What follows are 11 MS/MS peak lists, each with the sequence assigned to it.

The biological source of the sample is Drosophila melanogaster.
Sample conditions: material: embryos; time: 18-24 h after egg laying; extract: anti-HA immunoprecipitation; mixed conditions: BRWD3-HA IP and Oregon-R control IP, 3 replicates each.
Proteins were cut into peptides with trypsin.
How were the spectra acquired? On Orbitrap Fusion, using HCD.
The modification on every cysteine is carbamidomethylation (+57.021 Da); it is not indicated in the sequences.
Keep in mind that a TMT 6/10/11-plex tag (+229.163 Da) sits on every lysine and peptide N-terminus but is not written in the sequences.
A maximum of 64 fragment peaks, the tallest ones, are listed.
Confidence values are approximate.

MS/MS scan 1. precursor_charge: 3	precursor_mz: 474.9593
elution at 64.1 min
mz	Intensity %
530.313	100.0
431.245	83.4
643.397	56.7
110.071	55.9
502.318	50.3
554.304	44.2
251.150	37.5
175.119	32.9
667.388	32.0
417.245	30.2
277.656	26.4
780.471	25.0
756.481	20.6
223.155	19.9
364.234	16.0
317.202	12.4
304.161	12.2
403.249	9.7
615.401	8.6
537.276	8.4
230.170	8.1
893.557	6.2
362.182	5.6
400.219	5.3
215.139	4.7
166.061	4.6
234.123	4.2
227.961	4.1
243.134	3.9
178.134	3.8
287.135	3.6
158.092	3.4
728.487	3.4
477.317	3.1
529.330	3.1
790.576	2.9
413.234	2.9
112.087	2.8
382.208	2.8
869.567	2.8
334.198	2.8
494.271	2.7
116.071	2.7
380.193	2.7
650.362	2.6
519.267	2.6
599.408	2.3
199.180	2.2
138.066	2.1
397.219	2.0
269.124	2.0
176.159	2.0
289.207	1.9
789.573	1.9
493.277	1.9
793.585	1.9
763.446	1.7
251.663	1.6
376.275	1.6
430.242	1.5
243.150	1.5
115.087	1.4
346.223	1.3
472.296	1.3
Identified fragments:
- 110.071: immonium H
- 112.087: immonium R-NH3
- 158.092: y1-NH3
- 175.119: y1
- 215.139: internal-LE-CO
- 223.155: internal-LH-CO
- 230.170: intact tag
- 243.134: internal-LE
- 251.150: internal-LH
- 277.656: y4²⁺
- 287.135: y2-NH3
- 289.207: a1
- 304.161: y2
- 317.202: b1
- 334.198: y5²⁺
- 362.182: internal-HLE-H2O
- 364.234: internal-LLH
- 380.193: internal-HLE
- 400.219: y3-NH3
- 403.249: a2
- 413.234: b2-H2O
- 417.245: y3
- 431.245: b2
- 477.317: internal-LLLH
- 493.277: internal-LHLE
- 502.318: a3
- 530.313: b3
- 537.276: y4-NH3
- 554.304: y4
- 615.401: a4
- 643.397: b4
- 650.362: y5-NH3
- 667.388: y5
- 728.487: a5
- 756.481: b5
- 763.446: y6-NH3
- 780.471: y6
- 869.567: b6
- 893.557: y7
Best hit: SNVLLLHLER 90%; or IVGVGTLIHER 5%
Another sequence also explains some of the peaks.
PTMs: only the fixed ones
Share of listed intensity explained: 93%

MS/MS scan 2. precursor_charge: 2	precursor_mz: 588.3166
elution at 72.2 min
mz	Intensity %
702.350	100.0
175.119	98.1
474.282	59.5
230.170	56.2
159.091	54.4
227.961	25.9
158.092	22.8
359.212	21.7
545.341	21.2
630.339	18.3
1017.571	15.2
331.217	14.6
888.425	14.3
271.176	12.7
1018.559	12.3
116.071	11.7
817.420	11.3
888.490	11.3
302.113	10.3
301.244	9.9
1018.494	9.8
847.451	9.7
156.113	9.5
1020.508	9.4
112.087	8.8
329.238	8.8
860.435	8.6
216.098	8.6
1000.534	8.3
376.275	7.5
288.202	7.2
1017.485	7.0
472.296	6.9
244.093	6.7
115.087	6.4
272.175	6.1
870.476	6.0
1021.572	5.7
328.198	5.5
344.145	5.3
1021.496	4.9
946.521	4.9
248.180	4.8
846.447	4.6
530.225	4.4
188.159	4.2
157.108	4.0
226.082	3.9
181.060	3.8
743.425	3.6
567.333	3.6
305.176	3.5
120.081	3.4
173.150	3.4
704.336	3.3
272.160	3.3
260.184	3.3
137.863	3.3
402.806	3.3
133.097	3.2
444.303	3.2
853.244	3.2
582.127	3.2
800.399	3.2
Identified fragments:
- 112.087: immonium R-NH3
- 157.108: y1-H2O
- 158.092: y1-NH3
- 159.091: immonium W
- 175.119: y1
- 230.170: intact tag
- 271.176: y2-NH3
- 288.202: y2
- 302.113: internal-DW
- 331.217: a1
- 344.145: internal-LDD
- 359.212: b1
- 444.303: a2
- 472.296: b2
- 474.282: y3
- 530.225: internal-LDDW
- 702.350: b4
- 704.336: y5
- 800.399: y6-NH3
- 817.420: y6
- 860.435: a5
- 888.425: b5
Best hit: ELDDWLR 95%
PTMs: only the fixed ones
Share of listed intensity explained: 63%

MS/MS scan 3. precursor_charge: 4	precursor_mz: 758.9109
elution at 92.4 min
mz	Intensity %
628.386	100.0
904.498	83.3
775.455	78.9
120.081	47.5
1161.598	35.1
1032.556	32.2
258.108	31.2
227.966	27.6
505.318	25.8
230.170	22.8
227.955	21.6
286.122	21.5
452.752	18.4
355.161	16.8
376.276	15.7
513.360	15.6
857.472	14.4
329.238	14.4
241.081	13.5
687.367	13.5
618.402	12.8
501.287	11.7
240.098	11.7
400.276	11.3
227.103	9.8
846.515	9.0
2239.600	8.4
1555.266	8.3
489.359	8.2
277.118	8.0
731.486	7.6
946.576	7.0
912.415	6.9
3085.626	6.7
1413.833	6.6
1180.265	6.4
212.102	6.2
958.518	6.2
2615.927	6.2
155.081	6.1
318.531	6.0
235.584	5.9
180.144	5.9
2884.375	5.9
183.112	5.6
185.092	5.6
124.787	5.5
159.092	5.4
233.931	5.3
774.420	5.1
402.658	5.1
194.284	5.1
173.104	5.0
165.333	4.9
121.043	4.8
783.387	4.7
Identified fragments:
- 159.092: immonium W
- 230.170: intact tag
- 376.276: y1
- 501.287: b3
- 505.318: y2
- 618.402: y3
- 687.367: b4
- 731.486: y4
- 846.515: y5
- 857.472: b6
- 958.518: b7
Best hit: EAAWAVTNTTTSGTPEQIVDLIEK 90%
PTMs: only the fixed ones
Share of listed intensity explained: 16%

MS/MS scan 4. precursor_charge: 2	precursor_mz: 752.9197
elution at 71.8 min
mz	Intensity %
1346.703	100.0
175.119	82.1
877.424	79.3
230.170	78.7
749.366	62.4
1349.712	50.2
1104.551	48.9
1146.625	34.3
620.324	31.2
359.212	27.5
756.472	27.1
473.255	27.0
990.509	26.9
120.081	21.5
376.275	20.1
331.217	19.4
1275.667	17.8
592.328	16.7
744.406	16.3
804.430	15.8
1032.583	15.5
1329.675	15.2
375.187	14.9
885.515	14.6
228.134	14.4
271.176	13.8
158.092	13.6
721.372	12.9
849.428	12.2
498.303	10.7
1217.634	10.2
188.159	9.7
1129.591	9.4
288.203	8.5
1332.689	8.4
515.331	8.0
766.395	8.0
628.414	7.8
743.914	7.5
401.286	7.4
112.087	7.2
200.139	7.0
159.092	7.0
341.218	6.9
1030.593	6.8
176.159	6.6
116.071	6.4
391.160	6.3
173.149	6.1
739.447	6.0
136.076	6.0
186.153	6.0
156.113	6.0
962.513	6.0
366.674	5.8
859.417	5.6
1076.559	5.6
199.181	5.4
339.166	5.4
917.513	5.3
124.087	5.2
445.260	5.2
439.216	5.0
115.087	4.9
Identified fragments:
- 112.087: immonium R-NH3
- 120.081: immonium F
- 158.092: y1-NH3
- 175.119: y1
- 200.139: internal-LN-CO
- 228.134: internal-LN
- 230.170: intact tag
- 271.176: y2-NH3
- 288.203: y2
- 331.217: a1
- 341.218: internal-LNL
- 359.212: b1
- 391.160: internal-NFE
- 401.286: y3
- 445.260: a2
- 473.255: b2
- 498.303: y4-NH3
- 515.331: y4
- 592.328: a3
- 620.324: b3
- 628.414: y5
- 721.372: a4
- 739.447: y6-NH3
- 743.914: parent-H2O²⁺
- 744.406: parent-NH3²⁺
- 749.366: b4
- 756.472: y6
- 849.428: a5
- 859.417: b5-H2O
- 877.424: b5
- 885.515: y7
- 962.513: a6
- 990.509: b6
- 1032.583: y8
- 1076.559: a7
- 1104.551: b7
- 1129.591: y9-NH3
- 1146.625: y9
- 1217.634: b8
Best hit: ENFEQLNLLR 99%
PTMs: only the fixed ones
Share of listed intensity explained: 70%

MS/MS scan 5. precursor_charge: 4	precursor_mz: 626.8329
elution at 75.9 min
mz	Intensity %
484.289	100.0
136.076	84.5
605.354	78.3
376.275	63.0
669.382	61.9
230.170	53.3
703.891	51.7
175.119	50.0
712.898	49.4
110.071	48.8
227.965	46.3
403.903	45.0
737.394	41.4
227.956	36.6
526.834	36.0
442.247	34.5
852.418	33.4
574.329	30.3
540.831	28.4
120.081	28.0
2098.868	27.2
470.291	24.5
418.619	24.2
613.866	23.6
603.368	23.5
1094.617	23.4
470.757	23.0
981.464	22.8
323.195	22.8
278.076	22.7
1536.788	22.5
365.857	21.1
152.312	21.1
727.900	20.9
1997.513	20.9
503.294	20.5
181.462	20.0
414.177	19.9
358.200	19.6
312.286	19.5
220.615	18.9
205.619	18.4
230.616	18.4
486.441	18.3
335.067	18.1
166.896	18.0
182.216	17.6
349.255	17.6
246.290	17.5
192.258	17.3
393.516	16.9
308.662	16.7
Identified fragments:
- 110.071: immonium H
- 136.076: immonium Y
- 175.119: y1
- 230.170: intact tag
- 323.195: b4³⁺
- 403.903: b6³⁺
- 484.289: b4²⁺
- 503.294: y4
- 540.831: b5²⁺
- 574.329: y5
- 605.354: b6²⁺
- 669.382: b7²⁺
- 703.891: b8-H2O²⁺
- 712.898: b8²⁺
- 737.394: y6
- 852.418: y7
- 981.464: y8
Best hit: KHENLEQSVEDYANTIR 99%
PTMs: only the fixed ones
Share of listed intensity explained: 50%

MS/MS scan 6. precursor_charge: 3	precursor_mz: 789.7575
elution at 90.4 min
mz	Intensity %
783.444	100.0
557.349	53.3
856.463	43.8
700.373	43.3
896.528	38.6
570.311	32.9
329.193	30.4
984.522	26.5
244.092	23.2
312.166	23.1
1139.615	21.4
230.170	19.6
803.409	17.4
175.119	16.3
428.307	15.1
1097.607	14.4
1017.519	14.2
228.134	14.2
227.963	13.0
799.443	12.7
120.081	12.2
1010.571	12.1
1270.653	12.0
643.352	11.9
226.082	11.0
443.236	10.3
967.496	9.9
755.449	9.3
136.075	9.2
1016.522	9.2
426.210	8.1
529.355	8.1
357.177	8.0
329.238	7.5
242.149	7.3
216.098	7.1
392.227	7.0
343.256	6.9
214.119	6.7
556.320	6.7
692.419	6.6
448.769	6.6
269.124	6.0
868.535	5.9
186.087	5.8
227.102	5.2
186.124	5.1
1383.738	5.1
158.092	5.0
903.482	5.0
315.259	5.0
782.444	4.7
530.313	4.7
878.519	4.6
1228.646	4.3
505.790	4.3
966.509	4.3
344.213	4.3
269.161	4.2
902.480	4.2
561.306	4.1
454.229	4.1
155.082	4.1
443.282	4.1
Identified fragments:
- 155.082: internal-PG
- 158.092: y1-NH3
- 175.119: y1
- 186.087: internal-QG
- 214.119: internal-GVG
- 216.098: internal-NE-CO
- 226.082: internal-NE-H2O
- 227.102: internal-EP
- 228.134: internal-IN
- 230.170: intact tag
- 242.149: internal-LQ
- 244.092: internal-NE
- 269.124: internal-NPG
- 312.166: y3-NH3
- 329.193: y3
- 329.238: b1
- 357.177: internal-EIN
- 426.210: y4-NH3
- 428.307: b2
- 443.236: y4
- 454.229: internal-PEIN
- 529.355: a3
- 556.320: y5
- 557.349: b3
- 643.352: y6
- 700.373: y7
- 755.449: a5
- 783.444: b5
- 799.443: y8
- 856.463: y9
- 868.535: a6
- 878.519: b6-H2O
- 896.528: b6
- 966.509: y10-H2O
- 967.496: y10-NH3
- 984.522: y10
- 1010.571: b7
- 1097.607: y11
- 1139.615: b8
- 1228.646: y12
- 1270.653: b9
- 1383.738: b10
Best hit: VVEPEINEMLQGVGSLNPGR 99%
PTMs: only the fixed ones
Share of listed intensity explained: 79%

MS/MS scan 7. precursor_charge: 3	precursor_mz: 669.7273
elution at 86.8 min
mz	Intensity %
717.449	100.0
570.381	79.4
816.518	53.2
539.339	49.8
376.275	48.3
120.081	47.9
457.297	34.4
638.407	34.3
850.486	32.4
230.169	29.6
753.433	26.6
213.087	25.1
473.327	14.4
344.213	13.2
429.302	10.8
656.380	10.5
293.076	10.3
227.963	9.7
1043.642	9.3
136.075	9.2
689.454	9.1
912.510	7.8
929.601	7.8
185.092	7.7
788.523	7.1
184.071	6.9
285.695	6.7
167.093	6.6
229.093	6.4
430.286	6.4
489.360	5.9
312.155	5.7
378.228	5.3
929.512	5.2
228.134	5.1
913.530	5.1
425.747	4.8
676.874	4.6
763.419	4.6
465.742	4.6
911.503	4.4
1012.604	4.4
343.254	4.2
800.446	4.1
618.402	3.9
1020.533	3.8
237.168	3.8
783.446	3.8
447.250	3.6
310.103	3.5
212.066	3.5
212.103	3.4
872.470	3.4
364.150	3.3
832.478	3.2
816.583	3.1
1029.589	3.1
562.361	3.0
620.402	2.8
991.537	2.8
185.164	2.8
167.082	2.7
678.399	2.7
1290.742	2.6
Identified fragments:
- 120.081: immonium F
- 136.075: immonium Y
- 185.092: internal-PD-CO
- 212.103: internal-NP
- 213.087: internal-PD
- 228.134: internal-IN
- 229.093: internal-NN
- 230.169: intact tag
- 312.155: internal-PDV
- 344.213: b1
- 376.275: y1
- 425.747: y5²⁺
- 429.302: a2
- 457.297: b2
- 539.339: y2
- 570.381: b3
- 638.407: y3
- 689.454: a4
- 717.449: b4
- 753.433: y4
- 788.523: a5
- 816.518: b5
- 832.478: y12²⁺
- 850.486: y5
- 929.601: b6
- 1043.642: b7
Best hit: NILFVINNPDVYK 99%
PTMs: only the fixed ones
Share of listed intensity explained: 78%

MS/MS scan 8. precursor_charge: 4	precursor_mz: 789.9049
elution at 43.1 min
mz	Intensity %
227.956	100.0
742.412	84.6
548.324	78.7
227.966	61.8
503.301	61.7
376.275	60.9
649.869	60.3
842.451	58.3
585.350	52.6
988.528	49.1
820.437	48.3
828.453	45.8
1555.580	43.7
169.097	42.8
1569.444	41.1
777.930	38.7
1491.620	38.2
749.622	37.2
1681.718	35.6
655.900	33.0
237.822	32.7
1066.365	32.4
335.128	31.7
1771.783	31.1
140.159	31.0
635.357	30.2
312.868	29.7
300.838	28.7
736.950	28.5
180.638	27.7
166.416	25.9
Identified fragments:
- 169.097: internal-PA
- 376.275: y1
- 503.301: b3
- 548.324: y3
- 585.350: b7²⁺
- 635.357: y4
- 649.869: b8²⁺
- 742.412: b10²⁺
- 777.930: b11²⁺
- 820.437: y6
- 842.451: b12²⁺
- 988.528: y8
Best hit: TATPPKDEANAEQNGGEPAANSGDK 90%
PTMs: only the fixed ones
Share of listed intensity explained: 48%

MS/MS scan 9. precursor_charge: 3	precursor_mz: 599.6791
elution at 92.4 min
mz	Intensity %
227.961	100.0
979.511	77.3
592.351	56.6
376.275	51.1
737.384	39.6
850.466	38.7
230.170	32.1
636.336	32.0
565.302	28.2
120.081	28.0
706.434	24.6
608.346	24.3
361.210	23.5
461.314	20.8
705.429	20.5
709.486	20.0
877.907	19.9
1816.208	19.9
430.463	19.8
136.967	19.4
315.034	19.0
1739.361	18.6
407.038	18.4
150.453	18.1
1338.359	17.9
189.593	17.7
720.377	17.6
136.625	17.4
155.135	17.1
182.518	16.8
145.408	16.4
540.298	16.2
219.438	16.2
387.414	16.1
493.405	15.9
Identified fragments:
- 120.081: immonium F
- 230.170: intact tag
- 361.210: b1
- 376.275: y1
- 565.302: b3
- 592.351: y3
- 608.346: a4
- 636.336: b4
- 705.429: y4
- 737.384: b5
- 850.466: b6
- 979.511: b7
Best hit: MFGATLEIITDK 99%
PTMs: only the fixed ones
Share of listed intensity explained: 47%

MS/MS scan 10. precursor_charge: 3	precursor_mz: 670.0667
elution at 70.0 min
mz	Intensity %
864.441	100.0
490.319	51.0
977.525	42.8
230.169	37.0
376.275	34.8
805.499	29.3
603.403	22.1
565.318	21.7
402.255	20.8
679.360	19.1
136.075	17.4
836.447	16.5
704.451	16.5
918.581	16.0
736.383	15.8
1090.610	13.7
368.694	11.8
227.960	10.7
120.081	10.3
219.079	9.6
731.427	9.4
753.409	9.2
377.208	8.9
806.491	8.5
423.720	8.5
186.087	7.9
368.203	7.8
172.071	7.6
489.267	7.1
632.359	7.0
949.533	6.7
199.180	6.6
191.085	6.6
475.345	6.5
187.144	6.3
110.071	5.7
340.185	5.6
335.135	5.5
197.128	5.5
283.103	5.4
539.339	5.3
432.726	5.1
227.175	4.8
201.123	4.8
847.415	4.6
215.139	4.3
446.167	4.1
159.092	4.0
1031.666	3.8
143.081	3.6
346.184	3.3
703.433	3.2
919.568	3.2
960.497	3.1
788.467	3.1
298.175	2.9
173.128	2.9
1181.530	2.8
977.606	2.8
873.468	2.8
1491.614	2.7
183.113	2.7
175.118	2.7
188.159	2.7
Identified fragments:
- 136.075: immonium Y
- 172.071: internal-NG
- 186.087: internal-GQ
- 187.144: internal-IT-CO
- 197.128: internal-IT-H2O
- 199.180: internal-II-CO
- 215.139: internal-IT
- 227.175: internal-II
- 230.169: intact tag
- 335.135: internal-YNG
- 376.275: y1
- 402.255: b2
- 490.319: y2
- 565.318: b3
- 603.403: y3
- 679.360: b4
- 704.451: y4
- 736.383: b5
- 788.467: y5-NH3
- 805.499: y5
- 836.447: a6
- 847.415: b6-NH3
- 864.441: b6
- 918.581: y6
- 949.533: a7
- 960.497: b7-NH3
- 977.525: b7
- 1031.666: y7
- 1090.610: b8
Best hit: TAYNGQIIITTINK 99%
PTMs: only the fixed ones
Share of listed intensity explained: 73%

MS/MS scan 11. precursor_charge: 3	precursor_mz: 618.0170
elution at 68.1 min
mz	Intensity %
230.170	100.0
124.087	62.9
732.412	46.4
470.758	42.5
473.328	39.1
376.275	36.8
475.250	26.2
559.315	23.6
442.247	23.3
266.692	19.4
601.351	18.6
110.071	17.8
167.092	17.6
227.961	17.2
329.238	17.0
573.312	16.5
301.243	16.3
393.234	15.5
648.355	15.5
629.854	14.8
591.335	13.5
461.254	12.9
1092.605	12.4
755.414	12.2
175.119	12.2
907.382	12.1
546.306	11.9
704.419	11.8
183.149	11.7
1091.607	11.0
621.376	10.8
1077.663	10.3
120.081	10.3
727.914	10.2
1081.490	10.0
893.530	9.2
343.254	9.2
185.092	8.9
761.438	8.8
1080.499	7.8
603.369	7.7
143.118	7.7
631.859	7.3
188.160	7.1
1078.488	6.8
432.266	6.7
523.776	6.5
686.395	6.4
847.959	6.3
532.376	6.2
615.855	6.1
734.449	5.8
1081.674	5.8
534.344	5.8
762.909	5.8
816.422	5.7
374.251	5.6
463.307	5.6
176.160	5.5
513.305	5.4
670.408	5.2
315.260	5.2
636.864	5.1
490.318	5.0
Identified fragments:
- 120.081: immonium F
- 175.119: y1
- 230.170: intact tag
- 266.692: y2²⁺
- 301.243: a1
- 329.238: b1
- 532.376: y2
- 546.306: y7²⁺
- 591.335: b3
- 648.355: b4
- 761.438: b5
- 1091.607: y7
- 1092.605: y7 M+1
Best hit: VFDGIPSPYDKR 99%
PTMs: only the fixed ones
Share of listed intensity explained: 27%